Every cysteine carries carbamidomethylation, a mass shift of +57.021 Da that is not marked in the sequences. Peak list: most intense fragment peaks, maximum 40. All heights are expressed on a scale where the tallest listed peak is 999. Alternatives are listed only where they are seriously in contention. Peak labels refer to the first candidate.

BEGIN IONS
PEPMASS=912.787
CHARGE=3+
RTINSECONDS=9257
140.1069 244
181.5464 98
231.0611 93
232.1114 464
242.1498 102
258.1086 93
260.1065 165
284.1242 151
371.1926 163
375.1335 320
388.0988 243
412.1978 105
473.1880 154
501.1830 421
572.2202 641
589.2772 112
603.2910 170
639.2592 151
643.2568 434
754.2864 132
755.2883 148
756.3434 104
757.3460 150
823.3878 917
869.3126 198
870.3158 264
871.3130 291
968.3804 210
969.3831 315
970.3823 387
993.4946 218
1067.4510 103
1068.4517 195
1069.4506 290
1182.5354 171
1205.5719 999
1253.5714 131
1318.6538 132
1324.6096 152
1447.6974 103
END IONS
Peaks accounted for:
y5	589.2772
y7	823.3878
y7 2+	412.1978
y9	993.4946
y11	1205.5719
y11 2+	603.2910
y12	1318.6538
y13	1447.6974
b2	260.1065
b3	375.1335
a2	232.1114
internal PDA	284.1242
internal LQE	371.1926
Putative peptide: CVDFQTLK(prop)LQELPDAVPHGEMPR
Estimated confidence: 35%
Not ruled out: something else [65%]
Precursor neutral mass: 2735.339 Da

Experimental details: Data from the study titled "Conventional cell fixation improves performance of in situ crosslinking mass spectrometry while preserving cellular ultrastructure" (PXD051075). Organisms in this study: Escherichia coli and Homo sapiens. The sample: strain: A549; material: cells; treatment: 4% formaldehyde fixation; dose: 1 mM labeling reagent; time: 30 min labeling; medium: Ham's F-12K with 10% FBS. Peptides were produced with trypsin as the protease. Acquisition details: instrument Orbitrap Eclipse, fragmentation HCD.